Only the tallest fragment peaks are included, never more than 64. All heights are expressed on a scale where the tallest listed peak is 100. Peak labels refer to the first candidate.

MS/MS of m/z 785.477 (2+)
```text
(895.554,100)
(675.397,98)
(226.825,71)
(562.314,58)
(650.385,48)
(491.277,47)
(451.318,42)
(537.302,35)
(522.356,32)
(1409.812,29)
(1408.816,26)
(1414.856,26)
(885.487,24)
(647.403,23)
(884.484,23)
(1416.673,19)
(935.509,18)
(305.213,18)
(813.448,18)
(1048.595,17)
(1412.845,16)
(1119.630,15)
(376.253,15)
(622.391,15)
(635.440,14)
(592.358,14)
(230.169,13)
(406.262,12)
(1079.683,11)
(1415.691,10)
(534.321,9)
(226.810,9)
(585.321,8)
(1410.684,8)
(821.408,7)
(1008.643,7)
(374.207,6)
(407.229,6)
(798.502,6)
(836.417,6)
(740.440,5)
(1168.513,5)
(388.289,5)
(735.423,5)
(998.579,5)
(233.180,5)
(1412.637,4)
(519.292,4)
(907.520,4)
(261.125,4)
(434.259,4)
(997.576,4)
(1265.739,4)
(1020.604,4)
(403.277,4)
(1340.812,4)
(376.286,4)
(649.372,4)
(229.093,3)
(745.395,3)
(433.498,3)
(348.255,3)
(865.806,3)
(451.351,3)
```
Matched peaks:
y1 +K[TMTpro] 451.318
y2 +A 522.356
y3 +L 635.440
y4 +Y 798.502
y5 +P 895.554
y6 +L 1008.643
y7 +A 1079.683
b1 +[TMTpro]-A 376.253
b2 +D 491.277
b3 +A 562.314
b4 +L 675.397
b6 +PY 935.509
b7 +L 1048.595
b8 +A 1119.630
a1 348.255
a3 534.321
a4 647.403
a6 907.520
a7 1020.604
internal-PY 261.125
internal-LPY 374.207
tag ion 305.213
Best match: [TMTpro]-ADALPYLAK[TMTpro] (99%)
Mods: a TMTpro tag on the N-terminus and a TMTpro tag on K9
Chemical formula: C61[13C]14H122N12[15N]4O19
Calculated monoisotopic mass: 1568.9423 Da
Species: Bdellovibrio bacteriovorus
Order not fixed by the main ion series: none

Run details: Sample origin: Bdellovibrio bacteriovorus HD100. Proteins were digested with trypsin. Data were collected on Orbitrap Fusion Lumos.